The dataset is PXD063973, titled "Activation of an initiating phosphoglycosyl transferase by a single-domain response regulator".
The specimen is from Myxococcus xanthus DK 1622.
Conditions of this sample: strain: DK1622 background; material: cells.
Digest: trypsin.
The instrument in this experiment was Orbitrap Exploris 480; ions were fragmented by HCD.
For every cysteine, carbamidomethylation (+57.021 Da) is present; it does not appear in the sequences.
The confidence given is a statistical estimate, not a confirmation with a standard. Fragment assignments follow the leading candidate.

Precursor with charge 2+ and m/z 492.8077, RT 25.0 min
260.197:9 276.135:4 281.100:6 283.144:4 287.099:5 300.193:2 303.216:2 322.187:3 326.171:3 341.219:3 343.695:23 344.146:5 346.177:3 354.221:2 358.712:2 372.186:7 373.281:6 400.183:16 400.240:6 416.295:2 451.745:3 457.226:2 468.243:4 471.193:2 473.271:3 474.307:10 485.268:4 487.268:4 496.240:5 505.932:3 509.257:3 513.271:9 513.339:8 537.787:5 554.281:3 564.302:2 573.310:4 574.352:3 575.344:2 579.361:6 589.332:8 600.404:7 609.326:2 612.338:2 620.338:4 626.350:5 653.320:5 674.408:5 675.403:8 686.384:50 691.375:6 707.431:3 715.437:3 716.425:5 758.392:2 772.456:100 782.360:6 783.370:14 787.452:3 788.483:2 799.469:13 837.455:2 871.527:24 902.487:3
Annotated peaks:
mz,ion
260.20,y2 +LK
373.28,y3 +I
600.40,y5 +NL
715.44,y6 +D
772.46,y7 +G
871.53,y8 +V
612.34,b6
287.10,GDN internal
341.22,NLI internal
400.18,GDNL internal
Sequence: LVGDNLILK, 99%
Chemical formula: C45H81N11O13
Theoretical neutral mass: 983.6015 Da
Precursor error: -0.7 ppm
Cleavages seen: 6 of 8
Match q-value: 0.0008
Protein: Rhs element Vgr family protein (MXAN_5573, Q1D0W1)
Position in protein: 706-714
Precursor neutral mass: 983.601 Da
Termini: one end was not made by the enzyme
Order taken from the database: N5-L6, L8-K9